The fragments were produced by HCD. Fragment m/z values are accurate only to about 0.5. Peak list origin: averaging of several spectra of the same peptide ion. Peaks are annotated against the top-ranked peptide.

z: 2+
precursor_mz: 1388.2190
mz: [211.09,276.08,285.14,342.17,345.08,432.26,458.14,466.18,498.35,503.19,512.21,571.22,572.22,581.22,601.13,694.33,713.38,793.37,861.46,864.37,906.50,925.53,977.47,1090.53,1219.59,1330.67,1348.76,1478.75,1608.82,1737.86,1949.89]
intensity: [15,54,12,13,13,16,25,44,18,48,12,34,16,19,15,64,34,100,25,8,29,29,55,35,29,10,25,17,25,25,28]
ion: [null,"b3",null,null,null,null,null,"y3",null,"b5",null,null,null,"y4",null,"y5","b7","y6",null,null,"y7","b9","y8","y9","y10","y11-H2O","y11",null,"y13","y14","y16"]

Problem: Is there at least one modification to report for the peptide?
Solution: Yes, the following: oxidation on M2.

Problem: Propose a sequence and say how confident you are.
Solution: AM[Oxidation]GLNPIIVLEMEEELAIVLDQYR
Chance of being right: 0.99
Next best: nothing close